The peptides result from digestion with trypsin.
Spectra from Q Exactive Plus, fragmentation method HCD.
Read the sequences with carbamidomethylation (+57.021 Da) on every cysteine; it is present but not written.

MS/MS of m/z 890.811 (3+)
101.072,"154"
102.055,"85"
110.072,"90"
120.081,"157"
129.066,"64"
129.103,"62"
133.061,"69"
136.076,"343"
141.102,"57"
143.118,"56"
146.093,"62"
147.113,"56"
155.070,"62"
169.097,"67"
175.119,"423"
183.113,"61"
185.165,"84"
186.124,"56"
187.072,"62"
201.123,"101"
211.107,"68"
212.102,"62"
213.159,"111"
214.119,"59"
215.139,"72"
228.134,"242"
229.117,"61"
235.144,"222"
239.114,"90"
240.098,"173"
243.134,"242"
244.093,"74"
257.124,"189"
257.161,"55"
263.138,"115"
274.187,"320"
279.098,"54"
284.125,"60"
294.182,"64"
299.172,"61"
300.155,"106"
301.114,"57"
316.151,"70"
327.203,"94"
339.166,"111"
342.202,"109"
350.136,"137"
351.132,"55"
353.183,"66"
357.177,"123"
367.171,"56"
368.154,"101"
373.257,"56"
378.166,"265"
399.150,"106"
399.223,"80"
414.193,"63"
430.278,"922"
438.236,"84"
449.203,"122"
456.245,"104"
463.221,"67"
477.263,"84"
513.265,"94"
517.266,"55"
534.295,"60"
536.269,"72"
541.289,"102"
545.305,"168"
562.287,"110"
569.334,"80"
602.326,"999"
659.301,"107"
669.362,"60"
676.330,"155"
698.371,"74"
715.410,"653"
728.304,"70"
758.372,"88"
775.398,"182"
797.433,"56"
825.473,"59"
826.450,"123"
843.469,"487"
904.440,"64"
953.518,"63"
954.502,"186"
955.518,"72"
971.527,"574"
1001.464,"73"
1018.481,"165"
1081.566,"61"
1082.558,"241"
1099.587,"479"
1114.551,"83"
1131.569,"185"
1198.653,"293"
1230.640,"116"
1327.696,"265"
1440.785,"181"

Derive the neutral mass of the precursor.
Neutral mass: 2669.411 Da; formula: (m/z − 1.00728) × 3.

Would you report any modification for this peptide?
No, nothing to report.

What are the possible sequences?
VYDALNVEGGLVLEVQQQLGDGVVR - almost certain

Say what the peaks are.
| m/z | ion |
|---|---|
| 101.072 | Imm-Q |
| 102.055 | Imm-E |
| 136.076 | Imm-Y |
| 175.119 | y1 |
| 185.165 | internal-LV-CO |
| 186.124 | internal-NV-CO |
| 187.072 | internal-DA |
| 201.123 | internal-VE-CO |
| 211.107 | internal-VE-H2O |
| 213.159 | internal-LV |
| 214.119 | internal-NV |
| 215.139 | internal-LE-CO |
| 228.134 | internal-LN |
| 229.117 | internal-VE |
| 235.144 | a2 |
| 243.134 | internal-LE |
| 244.093 | internal-EGG |
| 257.124 | internal-QQ |
| 257.161 | y2-NH3 |
| 263.138 | b2 |
| 274.187 | y2 |
| 279.098 | internal-YD |
| 299.172 | internal-ALN |
| 300.155 | internal-DAL |
| 327.203 | internal-LNV |
| 339.166 | internal-EVQ-H2O |
| 342.202 | internal-VLE |
| 350.136 | internal-YDA |
| 357.177 | internal-EVQ |
| 373.257 | y3 |
| 378.166 | b3 |
| 430.278 | y4 |
| 449.203 | b4 |
| 456.245 | internal-LNVE |
| 463.221 | internal-YDAL |
| 477.263 | y9-H2O++ |
| 534.295 | a5 |
| 541.289 | y10-H2O++ |
| 545.305 | y5 |
| 562.287 | b5 |
| 602.326 | y6 |
| 659.301 | b6-NH3 |
| 676.330 | b6 |
| 715.410 | y7 |
| 758.372 | b7-NH3 |
| 775.398 | b7 |
| 826.450 | y8-NH3 |
| 843.469 | y8 |
| 904.440 | b8 |
| 953.518 | y9-H2O |
| 954.502 | y9-NH3 |
| 971.527 | y9 |
| 1001.464 | b10-NH3 |
| 1018.481 | b10 |
| 1081.566 | y10-H2O |
| 1082.558 | y10-NH3 |
| 1099.587 | y10 |
| 1114.551 | b11-NH3 |
| 1131.569 | b11 |
| 1198.653 | y11 |
| 1230.640 | b12 |
| 1327.696 | y12 |
| 1440.785 | y13 |

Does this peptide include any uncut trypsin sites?
Count: 0.

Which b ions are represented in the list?
b2, b3, b4, b5, b6, b7, b8, b10, b11 and b12.